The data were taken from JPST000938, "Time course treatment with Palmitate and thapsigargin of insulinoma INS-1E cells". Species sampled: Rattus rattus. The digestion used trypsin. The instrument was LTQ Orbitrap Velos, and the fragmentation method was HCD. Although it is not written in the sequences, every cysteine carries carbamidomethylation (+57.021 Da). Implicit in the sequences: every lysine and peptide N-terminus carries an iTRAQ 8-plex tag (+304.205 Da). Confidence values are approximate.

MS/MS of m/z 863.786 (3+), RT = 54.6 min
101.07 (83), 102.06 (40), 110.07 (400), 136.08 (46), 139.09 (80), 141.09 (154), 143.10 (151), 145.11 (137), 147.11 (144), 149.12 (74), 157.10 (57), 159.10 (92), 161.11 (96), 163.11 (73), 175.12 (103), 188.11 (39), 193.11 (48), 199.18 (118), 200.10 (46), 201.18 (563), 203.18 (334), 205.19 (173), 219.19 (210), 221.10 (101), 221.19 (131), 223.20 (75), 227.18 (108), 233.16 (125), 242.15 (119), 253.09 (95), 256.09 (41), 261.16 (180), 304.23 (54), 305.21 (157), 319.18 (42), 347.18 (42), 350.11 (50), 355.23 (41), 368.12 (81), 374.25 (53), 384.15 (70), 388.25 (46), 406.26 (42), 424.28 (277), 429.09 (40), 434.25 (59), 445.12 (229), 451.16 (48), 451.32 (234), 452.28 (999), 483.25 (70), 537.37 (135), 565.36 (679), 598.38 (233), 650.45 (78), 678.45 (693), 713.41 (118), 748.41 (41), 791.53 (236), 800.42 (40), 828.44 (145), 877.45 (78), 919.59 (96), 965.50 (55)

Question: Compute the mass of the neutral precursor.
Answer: Applying (m/z − 1.00728) × 3 yields 2588.336 Da.

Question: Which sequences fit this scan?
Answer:
#1 FILIQASDVGEM[Oxidation]HDDFK: confident

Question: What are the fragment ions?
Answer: 101.07 (Q immonium), 102.06 (E immonium), 110.07 (H immonium), 157.10 (VG internal), 199.18 (IL-CO internal), 200.10 (QA internal), 227.18 (IL internal), 242.15 (IQ internal), 253.09 (HD internal), 305.21 (whole tag), 355.23 (LIQ internal), 368.12 (HDD internal), 424.28 (a1), 451.32 (y1), 452.28 (b1), 483.25 (y5²⁺), 537.37 (a2), 565.36 (b2), 598.38 (y2), 650.45 (a3), 678.45 (b3), 713.41 (y3), 791.53 (b4), 828.44 (y4), 919.59 (b5), 965.50 (y5)

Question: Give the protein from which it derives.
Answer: Gasdermin A (Gsdma, D3ZA32, Rattus norvegicus), residues 243 to 259.